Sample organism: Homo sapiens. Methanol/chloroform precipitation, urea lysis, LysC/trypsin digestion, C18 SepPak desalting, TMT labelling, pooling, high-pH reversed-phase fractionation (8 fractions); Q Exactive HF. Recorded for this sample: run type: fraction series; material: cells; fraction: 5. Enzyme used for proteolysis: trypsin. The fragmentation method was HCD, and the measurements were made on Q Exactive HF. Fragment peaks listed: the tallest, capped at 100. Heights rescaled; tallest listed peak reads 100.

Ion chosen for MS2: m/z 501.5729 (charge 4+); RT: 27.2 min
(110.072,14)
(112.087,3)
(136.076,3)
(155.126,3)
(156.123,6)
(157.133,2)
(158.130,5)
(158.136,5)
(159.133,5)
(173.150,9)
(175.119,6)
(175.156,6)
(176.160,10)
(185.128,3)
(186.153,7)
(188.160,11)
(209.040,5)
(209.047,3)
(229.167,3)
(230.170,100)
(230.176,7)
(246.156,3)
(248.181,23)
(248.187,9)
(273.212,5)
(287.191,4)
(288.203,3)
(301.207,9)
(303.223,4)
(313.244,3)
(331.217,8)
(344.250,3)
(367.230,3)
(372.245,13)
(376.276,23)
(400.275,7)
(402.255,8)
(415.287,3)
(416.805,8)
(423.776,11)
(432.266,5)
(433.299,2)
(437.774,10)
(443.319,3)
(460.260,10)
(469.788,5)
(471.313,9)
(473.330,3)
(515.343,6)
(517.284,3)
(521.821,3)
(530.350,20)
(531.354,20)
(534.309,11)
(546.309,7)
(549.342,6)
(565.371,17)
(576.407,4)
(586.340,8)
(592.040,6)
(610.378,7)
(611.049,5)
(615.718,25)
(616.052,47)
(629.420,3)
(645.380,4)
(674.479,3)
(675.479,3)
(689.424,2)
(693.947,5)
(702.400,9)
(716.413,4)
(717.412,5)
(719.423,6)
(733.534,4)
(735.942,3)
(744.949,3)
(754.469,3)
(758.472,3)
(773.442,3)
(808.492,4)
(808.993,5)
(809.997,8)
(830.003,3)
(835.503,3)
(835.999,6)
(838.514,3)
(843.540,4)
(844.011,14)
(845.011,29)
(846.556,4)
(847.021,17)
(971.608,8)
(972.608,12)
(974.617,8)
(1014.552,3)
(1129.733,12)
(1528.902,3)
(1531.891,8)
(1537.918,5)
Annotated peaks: cleaved tag at 230.170, y1 at 376.276, y6^2 at 565.371, y6 at 1129.733, b4^2 at 437.774, b2 at 460.260, b7^2 at 586.340, b1 at 331.217, y3^2 at 416.805, y8^3 at 515.343, a2 at 432.266, y2 at 733.534, a1 at 303.223, b3 at 517.284, b6^2 at 521.821
Sequences that fit:
1) (tmt)-TEGK(tmt)PAEVK(tmt)K(tmt), probability 0.99
Formula: C79[13C]16H163N17[15N]4O24 | Calculated mass: 2002.2598 Da | Error: +1.3 ppm | Explained intensity: 27% | Source protein: Microtubule-associated protein 4 (MAP4, P27816) | Species: Homo sapiens | Measured neutral mass: 2002.262 Da